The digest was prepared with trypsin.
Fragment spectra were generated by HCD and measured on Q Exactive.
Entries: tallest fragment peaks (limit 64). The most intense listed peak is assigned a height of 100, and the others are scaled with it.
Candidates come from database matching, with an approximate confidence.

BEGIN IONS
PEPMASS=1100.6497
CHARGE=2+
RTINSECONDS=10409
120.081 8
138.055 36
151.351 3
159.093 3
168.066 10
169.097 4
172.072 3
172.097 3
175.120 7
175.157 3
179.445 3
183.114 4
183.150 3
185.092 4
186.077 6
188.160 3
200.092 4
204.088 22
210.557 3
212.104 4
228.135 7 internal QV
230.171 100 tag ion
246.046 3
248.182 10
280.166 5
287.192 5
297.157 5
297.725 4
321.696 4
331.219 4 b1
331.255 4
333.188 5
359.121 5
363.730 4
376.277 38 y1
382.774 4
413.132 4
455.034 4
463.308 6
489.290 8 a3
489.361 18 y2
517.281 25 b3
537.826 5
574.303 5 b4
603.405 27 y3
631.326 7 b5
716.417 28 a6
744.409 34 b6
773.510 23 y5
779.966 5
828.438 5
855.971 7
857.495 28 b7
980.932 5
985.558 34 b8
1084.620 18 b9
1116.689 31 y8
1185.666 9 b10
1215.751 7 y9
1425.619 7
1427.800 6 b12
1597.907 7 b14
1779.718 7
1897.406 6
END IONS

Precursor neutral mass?
2199.285 Da, the result of (m/z minus 1.00728) times 2.

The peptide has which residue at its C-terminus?
That is lysine (K).

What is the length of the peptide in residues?
It has 17 residues.

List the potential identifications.
(+229.16)-TGEGGLLQVTLEGINLK(+229.16)
Confidence in the match: 99%